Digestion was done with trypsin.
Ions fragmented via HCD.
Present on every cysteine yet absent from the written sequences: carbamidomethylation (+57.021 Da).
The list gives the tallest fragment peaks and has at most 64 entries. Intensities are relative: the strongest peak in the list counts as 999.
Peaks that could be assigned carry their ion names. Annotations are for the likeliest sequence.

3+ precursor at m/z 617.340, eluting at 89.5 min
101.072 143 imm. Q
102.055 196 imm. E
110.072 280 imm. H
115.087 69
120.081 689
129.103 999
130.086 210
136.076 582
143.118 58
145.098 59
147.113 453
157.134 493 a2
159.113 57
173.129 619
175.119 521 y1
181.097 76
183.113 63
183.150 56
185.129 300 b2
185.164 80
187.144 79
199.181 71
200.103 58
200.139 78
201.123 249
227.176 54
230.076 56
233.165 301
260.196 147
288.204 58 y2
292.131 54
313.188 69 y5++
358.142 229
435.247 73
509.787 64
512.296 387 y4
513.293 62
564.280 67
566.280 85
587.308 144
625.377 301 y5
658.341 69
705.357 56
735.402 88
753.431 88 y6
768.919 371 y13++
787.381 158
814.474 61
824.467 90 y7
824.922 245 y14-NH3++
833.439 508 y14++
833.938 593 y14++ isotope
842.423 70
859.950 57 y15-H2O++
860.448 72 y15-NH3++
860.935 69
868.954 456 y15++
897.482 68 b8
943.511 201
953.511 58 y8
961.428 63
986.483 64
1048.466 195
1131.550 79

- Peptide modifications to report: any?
  No, there is none to report.

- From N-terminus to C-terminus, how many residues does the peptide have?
  16 amino acid residues.

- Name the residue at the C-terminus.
  Arginine (R).

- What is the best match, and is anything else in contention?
  LAEGQRELEAQLSHLR
Reliability: fairly confident

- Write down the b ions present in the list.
  b2 and b8.